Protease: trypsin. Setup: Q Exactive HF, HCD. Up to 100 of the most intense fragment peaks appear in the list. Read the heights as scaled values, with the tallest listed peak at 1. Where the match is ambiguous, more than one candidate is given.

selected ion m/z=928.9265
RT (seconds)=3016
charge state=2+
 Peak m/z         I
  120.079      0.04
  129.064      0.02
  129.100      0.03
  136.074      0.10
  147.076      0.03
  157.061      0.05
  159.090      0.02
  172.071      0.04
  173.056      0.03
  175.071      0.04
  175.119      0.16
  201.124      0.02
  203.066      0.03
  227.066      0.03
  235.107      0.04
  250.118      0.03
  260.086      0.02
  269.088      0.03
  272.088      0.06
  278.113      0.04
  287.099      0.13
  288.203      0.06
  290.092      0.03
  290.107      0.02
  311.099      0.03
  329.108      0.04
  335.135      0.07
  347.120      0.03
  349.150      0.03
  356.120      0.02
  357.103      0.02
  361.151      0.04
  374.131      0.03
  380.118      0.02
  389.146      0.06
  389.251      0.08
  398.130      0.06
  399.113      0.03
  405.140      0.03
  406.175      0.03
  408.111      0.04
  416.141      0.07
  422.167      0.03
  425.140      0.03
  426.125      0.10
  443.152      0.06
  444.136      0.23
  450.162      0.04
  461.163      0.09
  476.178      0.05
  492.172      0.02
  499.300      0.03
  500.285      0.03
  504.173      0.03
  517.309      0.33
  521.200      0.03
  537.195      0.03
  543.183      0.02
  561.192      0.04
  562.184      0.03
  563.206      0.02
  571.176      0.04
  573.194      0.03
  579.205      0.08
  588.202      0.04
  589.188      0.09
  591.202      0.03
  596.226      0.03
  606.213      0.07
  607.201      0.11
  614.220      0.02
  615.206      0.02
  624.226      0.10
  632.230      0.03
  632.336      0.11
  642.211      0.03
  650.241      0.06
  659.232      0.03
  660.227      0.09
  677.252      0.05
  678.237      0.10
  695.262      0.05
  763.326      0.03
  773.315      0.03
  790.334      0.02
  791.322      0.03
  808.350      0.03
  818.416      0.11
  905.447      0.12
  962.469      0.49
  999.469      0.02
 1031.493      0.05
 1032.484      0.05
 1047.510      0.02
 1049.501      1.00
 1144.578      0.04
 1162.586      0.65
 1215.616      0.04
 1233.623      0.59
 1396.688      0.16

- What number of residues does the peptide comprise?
  Residues: 17.

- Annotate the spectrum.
  136.07 Y immonium, 147.08 a2, 157.06 b2-18, 159.09 W immonium, 172.07 GN internal, 173.06 DG internal, 175.07 b2, 175.12 y1, 201.12 LS internal, 203.07 SD internal, 235.11 YA internal, 250.12 NY-28 internal, 260.09 SDG internal, 272.09 b3-18, 278.11 NY internal, 287.10 DGN internal, 288.20 y2, 329.11 b4-18, 335.14 GNY internal, 347.12 b4, 349.15 NYA internal, 374.13 SDGN internal, 389.15 SWD internal, 389.25 y3, 406.18 GNYA internal, 443.15 b5-18, 444.14 b5-17, 450.16 DGNY internal, 461.16 b5, 499.30 y4-18, 500.29 y4-17, 517.31 y4, 606.21 b6-18, 607.20 b6-17, 624.23 b6, 632.34 y5, 677.25 b7-18, 678.24 b7-17, 695.26 b7, 790.33 b8-18, 791.32 b8-17, 808.35 b8, 818.42 y6, 905.45 y7, 962.47 y8, 1031.49 y9-18, 1032.48 y9-17, 1049.50 y9, 1144.58 y10-18, 1162.59 y10, 1215.62 y11-18, 1233.62 y11, 1396.69 y12

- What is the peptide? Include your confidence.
  #1 SSDGNYALSGSWDQTLR: 99%

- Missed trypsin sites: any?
  Zero.